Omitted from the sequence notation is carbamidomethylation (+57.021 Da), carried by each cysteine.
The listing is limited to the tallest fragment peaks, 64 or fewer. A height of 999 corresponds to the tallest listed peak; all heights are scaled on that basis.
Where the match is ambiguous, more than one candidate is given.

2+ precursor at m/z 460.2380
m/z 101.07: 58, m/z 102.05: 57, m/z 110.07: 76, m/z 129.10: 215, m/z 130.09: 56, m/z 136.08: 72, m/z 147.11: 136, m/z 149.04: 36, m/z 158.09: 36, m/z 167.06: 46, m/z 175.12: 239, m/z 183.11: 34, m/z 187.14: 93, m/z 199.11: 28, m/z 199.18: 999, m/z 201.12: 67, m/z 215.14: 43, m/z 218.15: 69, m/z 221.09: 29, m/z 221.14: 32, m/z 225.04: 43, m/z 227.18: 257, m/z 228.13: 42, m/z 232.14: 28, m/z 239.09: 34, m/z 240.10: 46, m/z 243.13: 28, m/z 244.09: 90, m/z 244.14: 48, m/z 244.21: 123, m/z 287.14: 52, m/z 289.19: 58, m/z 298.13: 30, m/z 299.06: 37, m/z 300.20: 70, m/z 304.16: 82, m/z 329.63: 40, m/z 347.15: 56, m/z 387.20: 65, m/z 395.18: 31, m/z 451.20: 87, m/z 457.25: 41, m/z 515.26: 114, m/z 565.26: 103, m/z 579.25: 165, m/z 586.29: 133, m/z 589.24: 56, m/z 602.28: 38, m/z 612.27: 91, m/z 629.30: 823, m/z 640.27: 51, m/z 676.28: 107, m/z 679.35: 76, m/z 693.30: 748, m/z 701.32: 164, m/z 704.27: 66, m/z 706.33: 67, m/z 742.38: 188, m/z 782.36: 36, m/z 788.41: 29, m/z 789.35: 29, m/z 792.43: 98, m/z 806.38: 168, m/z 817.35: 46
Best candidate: LLNQM(+15.99)ER - 99%
Chemical formula: C37H66N12O13S | Theoretical neutral mass: 918.4593 Da | Matched intensity: 61% | Bonds covered: 6 of 6 | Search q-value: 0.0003 | Protein's organism: Entamoeba histolytica | Measured neutral mass: 918.461 Da | Residues whose order the peaks leave open: none
Peak identities: 199.18 (a2), 629.30 (y5-CH4SO), 693.30 (y5), 227.18 (b2), 175.12 (y1), 742.38 (y6-CH4SO), 806.38 (y6), 579.25 (y4), 515.26 (y4-CH4SO), 676.28 (y5-NH3), 451.20 (y3), 304.16 (y2), 387.20 (y3-CH4SO), 101.07 (imm. Q), 102.05 (imm. E), 347.15 (y5++), 287.14 (y2-NH3), 228.13 (int LN), 158.09 (y1-NH3), 395.18 (y6-NH3++), 789.35 (y6-NH3)

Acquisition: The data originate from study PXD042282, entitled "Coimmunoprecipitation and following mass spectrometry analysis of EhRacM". The sample comes from Entamoeba histolytica HM-1:IMSS. The sample: strain: HM-1:IMSS; material: trophozoites; genotype: empty vector (pEhEx-HA mock); treatment: DSP crosslinking; medium: BIS medium; extract: anti-HA co-immunoprecipitation eluate. The digesting enzyme was trypsin. The peptides were measured on Orbitrap Fusion Lumos.